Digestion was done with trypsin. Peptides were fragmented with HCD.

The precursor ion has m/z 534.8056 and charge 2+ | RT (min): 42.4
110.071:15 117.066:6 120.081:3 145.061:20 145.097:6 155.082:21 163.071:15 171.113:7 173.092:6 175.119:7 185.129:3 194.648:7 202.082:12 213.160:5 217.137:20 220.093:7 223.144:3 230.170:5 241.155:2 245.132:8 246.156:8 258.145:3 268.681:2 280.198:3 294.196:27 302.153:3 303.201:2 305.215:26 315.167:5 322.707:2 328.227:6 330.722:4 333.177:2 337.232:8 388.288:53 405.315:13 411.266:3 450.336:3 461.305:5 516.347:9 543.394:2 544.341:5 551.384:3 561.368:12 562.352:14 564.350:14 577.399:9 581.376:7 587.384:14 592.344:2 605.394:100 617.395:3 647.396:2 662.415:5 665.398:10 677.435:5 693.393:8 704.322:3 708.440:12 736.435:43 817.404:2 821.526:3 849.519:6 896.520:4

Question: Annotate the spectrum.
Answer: 163.071 y2 +SG; 220.093 y3 +G; 333.177 y4 +L; 896.520 y6 +K[TMTpro]M; 173.092 b2 +AT; 605.394 b3 +K[TMTpro]; 736.435 b4 +M; 849.519 b5 +L; 145.061 y2-18; 202.082 y3-18; 315.167 y4-18; 155.082 b2-18; 587.384 b3-18; 145.097 a2; 577.399 a3; 708.440 a4; 821.526 a5; 171.113 int. LG; 217.137 int. ML-28; 245.132 int. ML; 258.145 int. LGS; 302.153 int. MLG; 564.350 int. K[TMTpro]M; 665.398 int. TK[TMTpro]M; 677.435 int. K[TMTpro]ML; 305.215 whole tag

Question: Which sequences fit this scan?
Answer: ATK[TMTpro]MLGSG (confidence 98%)